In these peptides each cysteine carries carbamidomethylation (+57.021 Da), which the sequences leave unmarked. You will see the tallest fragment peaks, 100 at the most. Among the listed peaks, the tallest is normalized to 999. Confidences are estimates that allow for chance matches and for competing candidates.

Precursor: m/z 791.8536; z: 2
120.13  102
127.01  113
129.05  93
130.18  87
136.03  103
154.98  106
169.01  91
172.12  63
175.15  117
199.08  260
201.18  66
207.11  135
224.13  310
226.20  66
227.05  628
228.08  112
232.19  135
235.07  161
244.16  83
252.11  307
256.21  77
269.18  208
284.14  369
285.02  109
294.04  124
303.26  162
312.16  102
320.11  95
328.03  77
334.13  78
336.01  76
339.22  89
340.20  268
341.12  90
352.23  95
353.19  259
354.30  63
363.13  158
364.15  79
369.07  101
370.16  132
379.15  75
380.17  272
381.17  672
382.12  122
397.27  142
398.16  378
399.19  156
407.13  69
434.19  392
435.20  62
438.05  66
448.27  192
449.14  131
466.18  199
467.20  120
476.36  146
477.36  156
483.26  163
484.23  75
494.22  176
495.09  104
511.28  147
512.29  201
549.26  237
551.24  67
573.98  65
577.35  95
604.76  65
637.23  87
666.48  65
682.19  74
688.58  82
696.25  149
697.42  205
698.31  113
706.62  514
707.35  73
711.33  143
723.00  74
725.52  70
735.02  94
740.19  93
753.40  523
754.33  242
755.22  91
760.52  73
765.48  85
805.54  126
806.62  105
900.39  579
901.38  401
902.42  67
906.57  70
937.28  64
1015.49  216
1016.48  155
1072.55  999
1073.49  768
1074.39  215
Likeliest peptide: NGPEIGDFGFDMAGR, probability 99%
Mods: none
Precursor mass error: +2.8 ppm
Backbone bonds with an ion: 14 of 14
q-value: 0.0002
Precursor neutral mass: 1581.693 Da
Residues whose order the peaks leave open: none
Marked peaks:
  120.13 Imm-F
  154.98 b2-NH3
  172.12 b2
  175.15 y1
  232.19 y2
  252.11 b3-NH3
  269.18 b3
  303.26 y3
  370.16 a4
  380.17 b4-H2O
  381.17 b4-NH3
  382.12 b4-NH3 13C
  398.16 b4
  434.19 y4
  435.20 y4 13C
  483.26 a5
  494.22 b5-NH3
  511.28 b5
  549.26 y5
  551.24 b6-NH3
  696.25 y6
  706.62 y13++
  735.02 y14++
  753.40 y7
  754.33 y7 13C
  900.39 y8
  901.38 y8 13C
  1015.49 y9
  1072.55 y10
  1073.49 y10 13C

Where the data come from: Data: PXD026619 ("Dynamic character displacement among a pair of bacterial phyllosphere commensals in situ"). The study covers Rhizobium sp. Leaf68 and Sphingomonas sp. Leaf257. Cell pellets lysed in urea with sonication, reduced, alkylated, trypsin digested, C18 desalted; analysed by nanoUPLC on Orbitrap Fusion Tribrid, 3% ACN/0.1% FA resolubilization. Protein cleavage by trypsin. Run on Orbitrap Fusion, fragmented with HCD. Fragment m/z values are accurate only to about 0.5.